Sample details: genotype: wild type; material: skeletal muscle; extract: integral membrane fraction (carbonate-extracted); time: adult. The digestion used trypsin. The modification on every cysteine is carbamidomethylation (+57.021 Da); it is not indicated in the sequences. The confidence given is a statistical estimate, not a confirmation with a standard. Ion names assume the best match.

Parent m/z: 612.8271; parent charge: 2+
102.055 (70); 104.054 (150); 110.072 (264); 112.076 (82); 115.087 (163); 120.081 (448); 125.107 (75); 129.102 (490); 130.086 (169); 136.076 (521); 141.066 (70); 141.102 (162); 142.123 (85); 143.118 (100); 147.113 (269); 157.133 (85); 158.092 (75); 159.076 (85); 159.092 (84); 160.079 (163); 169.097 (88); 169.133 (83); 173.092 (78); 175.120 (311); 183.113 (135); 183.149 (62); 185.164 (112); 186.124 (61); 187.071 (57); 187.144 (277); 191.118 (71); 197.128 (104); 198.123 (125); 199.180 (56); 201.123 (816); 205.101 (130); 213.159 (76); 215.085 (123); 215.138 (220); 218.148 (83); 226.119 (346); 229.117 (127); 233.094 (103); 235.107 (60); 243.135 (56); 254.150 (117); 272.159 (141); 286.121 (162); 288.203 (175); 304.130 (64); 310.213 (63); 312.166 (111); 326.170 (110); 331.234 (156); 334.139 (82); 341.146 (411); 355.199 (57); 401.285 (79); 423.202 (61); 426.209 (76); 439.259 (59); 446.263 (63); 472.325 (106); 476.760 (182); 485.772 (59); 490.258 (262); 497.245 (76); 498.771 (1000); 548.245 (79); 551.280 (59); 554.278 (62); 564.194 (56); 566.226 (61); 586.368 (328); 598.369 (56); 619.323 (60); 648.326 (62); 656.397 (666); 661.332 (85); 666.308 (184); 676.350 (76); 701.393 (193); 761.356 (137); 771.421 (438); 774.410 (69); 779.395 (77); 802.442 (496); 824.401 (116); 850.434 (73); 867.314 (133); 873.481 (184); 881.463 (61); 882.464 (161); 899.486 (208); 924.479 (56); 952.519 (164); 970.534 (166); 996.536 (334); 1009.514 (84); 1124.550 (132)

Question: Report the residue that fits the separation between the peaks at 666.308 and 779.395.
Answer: Between the peaks lies a gap of 113.087, matching leucine or isoleucine (L/I), for which the residue mass is 113.084.

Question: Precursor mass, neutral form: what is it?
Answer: 1223.640 Da, where the mass equals 2 times (m/z − 1.00728).

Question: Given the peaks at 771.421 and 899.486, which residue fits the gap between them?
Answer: With a residue mass of 128.059, glutamine (Q) matches the gap of 128.065.

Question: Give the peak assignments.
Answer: 129.102 = y1-H2O, 130.086 = y1-NH3, 147.113 = y1, 201.123 = a2, 218.148 = y2, 229.117 = b2, 326.170 = b3, 331.234 = y3, 341.146 = internal PQD, 446.263 = y4, 490.258 = y9-NH3++, 498.771 = y9++, 551.280 = internal PQDPL, 656.397 = y6, 666.308 = b6, 771.421 = y7, 779.395 = b7, 882.464 = y8-NH3, 899.486 = y8, 996.536 = y9

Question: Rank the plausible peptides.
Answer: DLPQDPLDLAK
Estimated confidence: high, 99%
Likely co-fragmented peptide: MTAFDADDPATDNALLR, charge 3, m/z 612.95; its peaks: 175.120 = y1, 233.094 = b2, 288.203 = y2, 304.130 = b3, 401.285 = y3, 472.325 = y4, 566.226 = b5, 586.368 = y5, 701.393 = y6, 802.442 = y7, 867.314 = b8, 873.481 = y8, 970.534 = y9